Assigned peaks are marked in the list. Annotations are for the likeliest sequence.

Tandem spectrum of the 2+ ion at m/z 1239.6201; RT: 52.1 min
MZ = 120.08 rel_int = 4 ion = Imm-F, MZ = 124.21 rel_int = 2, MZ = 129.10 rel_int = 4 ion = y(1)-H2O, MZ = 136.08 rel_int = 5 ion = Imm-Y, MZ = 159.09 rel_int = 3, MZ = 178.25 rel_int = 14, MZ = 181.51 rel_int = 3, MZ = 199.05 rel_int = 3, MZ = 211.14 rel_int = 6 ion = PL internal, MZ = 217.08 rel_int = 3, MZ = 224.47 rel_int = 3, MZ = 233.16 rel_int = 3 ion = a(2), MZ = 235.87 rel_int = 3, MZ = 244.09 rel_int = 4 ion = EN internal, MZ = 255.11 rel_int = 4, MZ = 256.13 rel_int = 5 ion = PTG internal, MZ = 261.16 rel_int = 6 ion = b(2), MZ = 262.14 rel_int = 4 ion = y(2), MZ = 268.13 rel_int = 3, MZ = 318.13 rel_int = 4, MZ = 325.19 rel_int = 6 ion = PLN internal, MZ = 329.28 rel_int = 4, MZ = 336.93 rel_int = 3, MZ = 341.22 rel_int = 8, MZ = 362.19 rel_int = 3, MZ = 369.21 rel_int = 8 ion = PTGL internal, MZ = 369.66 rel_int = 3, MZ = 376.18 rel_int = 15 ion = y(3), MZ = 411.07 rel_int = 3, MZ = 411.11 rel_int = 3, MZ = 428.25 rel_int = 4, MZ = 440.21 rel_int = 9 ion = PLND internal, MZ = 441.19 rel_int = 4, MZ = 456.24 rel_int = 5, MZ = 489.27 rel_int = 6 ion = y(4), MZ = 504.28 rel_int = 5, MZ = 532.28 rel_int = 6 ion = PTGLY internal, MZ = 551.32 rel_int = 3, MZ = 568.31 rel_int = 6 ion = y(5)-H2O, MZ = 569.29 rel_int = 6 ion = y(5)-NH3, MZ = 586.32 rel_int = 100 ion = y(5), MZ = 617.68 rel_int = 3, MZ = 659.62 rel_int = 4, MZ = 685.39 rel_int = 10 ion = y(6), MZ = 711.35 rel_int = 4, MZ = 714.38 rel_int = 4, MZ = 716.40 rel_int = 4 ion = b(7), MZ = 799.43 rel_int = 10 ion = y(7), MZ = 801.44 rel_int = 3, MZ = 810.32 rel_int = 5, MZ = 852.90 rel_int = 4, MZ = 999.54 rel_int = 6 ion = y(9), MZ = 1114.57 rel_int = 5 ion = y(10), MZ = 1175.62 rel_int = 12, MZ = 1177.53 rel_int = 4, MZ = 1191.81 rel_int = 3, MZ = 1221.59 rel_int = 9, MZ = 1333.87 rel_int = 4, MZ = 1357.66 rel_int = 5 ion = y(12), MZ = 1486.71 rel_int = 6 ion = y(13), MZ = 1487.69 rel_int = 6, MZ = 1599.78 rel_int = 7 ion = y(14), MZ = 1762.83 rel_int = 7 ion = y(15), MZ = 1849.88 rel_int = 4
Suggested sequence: FLSPTGLYLENEDSLNVPLNDK
Estimated confidence: 99%
Modified residues: none | Formula: C111H172N26O38 | Calculated monoisotopic mass: 2477.2326 Da | Explained intensity: 62% | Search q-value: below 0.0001 | Precursor neutral mass: 2477.226 Da | Residues the ladder does not order: F1-L2, S3-L7, N11-E12, S14-L15, D21-K22

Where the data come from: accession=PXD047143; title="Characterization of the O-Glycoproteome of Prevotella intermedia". The sample was taken from Prevotella intermedia ATCC 25611 = DSM 20706. Recorded for this sample: strain: ATCC 25611. The digesting enzyme was trypsin. What were the spectra measured on? Orbitrap Fusion Lumos.